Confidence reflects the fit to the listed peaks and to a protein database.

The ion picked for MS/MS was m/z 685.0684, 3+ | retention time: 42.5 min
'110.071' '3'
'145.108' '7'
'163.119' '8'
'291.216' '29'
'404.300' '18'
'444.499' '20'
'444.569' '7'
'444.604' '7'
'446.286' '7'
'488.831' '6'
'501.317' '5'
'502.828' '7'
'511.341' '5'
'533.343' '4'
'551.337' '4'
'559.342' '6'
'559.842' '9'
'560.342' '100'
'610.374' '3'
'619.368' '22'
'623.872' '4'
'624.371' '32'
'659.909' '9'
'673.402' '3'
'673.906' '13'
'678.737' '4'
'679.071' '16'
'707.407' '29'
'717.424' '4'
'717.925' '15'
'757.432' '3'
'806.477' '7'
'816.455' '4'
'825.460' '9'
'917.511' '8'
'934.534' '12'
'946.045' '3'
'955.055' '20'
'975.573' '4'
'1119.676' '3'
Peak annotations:
whole tag 145.108
y1 291.216
y2 404.300
b4 2+ 446.286
int(DK[iTRAQ4plex]L) 501.317
b5 2+ 502.828
y3 533.343
b6-H2O 2+ 551.337
b6 2+ 560.342
b3 619.368
b7 2+ 624.371
b8 2+ 673.906
precursor-H2O 3+ 679.071
y5 707.407
b9 2+ 717.424
y10 2+ 717.925
y6 806.477
b11-H2O 2+ 816.455
b11 2+ 825.460
y7-NH3 917.511
y7 934.534
b6 1119.676
Leading candidate: [iTRAQ4plex]-SK[iTRAQ4plex]DK[iTRAQ4plex]LDQVSSEIK[iTRAQ4plex] (very high, 99%)
Modified residues: an iTRAQ 4-plex tag on the N-terminus, an iTRAQ 4-plex tag on K2, an iTRAQ 4-plex tag on K4 and an iTRAQ 4-plex tag on K13; Elemental formula: C78[13C]12H157N21[15N]4O28; Calculated mass: 2052.1914 Da; Error: -3.9 ppm; Backbone bonds with an ion: 10 of 12; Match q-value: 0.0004; Organism: Homo sapiens; Residues whose order the peaks leave open: S1-D3

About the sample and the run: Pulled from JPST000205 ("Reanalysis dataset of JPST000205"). The sample under study is from Homo sapiens. Experimental condition: strain: HCT116; material: cells; health: colorectal cancer; itraq mix: metastatic clone (116, 117) vs non-metastatic parent clone (114, 115). Proteins were proteolysed with trypsin. The measurements were made on LTQ Orbitrap Velos.